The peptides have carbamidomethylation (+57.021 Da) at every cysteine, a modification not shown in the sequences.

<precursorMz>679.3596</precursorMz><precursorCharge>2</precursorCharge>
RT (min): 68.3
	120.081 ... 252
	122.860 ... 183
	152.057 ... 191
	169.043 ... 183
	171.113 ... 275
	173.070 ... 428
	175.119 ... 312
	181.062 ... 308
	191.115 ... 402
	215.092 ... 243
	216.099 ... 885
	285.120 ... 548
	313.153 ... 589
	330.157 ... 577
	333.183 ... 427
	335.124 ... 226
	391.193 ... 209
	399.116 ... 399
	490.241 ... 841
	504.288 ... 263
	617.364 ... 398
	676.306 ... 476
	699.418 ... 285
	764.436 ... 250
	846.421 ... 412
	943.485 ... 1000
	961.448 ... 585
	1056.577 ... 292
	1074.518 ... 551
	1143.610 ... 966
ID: VAIIDGLADPW[+31.9898]R 90%
Formula: C61H96N16O19; Calculated monoisotopic mass: 1356.7038 Da; Precursor mass error: +0.6 ppm; Share of listed intensity explained: 19%; Bonds covered: 5 of 11; From protein: DNA, SC102 (AO090102000079, Q2UB76); Protein's organism: Aspergillus oryzae; Measured neutral mass: 1356.705 Da
Fragment ions:
- y1 +R, 175.119
- y3 +PW[+31.9898], 490.241
- y5 +AD, 676.306
- y9, 1074.518
- b2 +VA, 171.113

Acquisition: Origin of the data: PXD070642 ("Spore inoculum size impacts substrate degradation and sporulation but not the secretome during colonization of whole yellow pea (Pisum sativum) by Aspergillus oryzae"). Organisms in this study: Lathyrus oleraceus and Aspergillus oryzae RIB40. Aqueous extracts of colonized peas; SDC lysis, TCEP/CAA reduction-alkylation, Lys-C/trypsin digestion, C18 cleanup; nanoLC C18 85 min gradient, Orbitrap Exploris 480 DDA HCD, technical triplicates. Sample conditions: material: aqueous extract of colonized pea; time: 7 days; medium: whole yellow pea (solid-state fermentation). Protein cleavage by trypsin. Data were collected on Orbitrap Exploris 480.